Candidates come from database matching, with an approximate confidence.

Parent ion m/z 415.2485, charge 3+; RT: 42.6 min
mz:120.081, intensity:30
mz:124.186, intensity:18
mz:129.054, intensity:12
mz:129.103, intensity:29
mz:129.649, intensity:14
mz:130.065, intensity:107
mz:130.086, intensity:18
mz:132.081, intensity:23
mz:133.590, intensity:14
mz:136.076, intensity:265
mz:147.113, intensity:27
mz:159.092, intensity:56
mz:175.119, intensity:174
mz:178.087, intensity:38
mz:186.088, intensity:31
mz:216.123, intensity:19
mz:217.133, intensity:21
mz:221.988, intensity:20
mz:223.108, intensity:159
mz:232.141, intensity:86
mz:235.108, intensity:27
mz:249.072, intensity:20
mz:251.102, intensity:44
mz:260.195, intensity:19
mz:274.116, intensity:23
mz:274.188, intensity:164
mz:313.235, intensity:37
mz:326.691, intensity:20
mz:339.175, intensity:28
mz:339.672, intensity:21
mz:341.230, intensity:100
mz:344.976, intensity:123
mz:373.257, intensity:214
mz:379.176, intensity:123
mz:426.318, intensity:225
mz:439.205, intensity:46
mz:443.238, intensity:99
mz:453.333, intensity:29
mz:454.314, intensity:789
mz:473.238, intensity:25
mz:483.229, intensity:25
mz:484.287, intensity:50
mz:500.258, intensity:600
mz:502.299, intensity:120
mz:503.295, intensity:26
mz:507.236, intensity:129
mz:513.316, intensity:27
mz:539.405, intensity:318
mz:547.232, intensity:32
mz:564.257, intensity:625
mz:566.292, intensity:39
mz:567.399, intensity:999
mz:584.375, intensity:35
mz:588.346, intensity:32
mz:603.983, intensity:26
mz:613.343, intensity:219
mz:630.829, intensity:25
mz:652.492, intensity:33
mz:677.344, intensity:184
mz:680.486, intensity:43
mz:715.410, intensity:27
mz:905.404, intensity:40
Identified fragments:
  175.12 y1+
  232.14 y2+
  379.18 y3+
  507.24 y4+
  564.26 y5+
  677.34 y6+
  339.18 y6++
  341.23 b3+
  454.31 b4+
  567.40 b5+
  680.49 b6+
  443.24 y4-CH4SO+
  500.26 y5-CH4SO+
  547.23 y5-NH3+
  274.12 y5-NH3++
  613.34 y6-CH4SO+
  313.24 a3+
  426.32 a4+
  539.41 a5+
  652.49 a6+
  186.09 int. GQ
Best hit: RALILLGQM[+15.9949]GR
Probability: 0.99
Elemental formula: C53H98N18O14S | Theoretical neutral mass: 1242.7231 Da | Precursor error: +0.5 ppm | Bond coverage: 8 of 10 | Protein: Interferon alpha-10 (IFNA10, P01566) | Residues: 36-46 | Order taken from the database: R1-L3

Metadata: The sample is from Homo sapiens. Protease used: trypsin. Fragmentation = HCD.